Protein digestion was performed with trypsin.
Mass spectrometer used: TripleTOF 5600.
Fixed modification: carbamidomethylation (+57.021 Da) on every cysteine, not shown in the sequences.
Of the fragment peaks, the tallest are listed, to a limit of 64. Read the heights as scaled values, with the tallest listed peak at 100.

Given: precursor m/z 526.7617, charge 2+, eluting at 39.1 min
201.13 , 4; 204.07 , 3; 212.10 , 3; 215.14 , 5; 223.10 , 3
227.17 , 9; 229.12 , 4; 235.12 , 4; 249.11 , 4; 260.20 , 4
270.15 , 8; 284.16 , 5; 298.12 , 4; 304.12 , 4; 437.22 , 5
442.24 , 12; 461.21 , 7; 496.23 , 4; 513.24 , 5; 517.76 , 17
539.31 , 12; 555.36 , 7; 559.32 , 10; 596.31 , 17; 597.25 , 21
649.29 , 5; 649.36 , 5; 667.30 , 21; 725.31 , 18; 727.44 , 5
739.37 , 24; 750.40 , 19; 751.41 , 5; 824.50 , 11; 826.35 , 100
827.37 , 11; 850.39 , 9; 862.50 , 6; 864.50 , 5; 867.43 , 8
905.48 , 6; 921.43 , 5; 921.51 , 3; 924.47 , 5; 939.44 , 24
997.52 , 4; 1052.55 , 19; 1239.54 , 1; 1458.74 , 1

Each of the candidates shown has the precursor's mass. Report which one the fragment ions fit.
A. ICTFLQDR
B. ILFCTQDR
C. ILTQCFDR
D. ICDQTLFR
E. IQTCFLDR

C.

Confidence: very high, 99%
Peak annotations: 826.35 y6, 939.44 y7, 597.25 y4, 725.31 y5, 517.76 precursor-H2O 2+, 227.17 b2, 461.21 y7-H2O 2+, 437.22 y3, 921.43 y7-H2O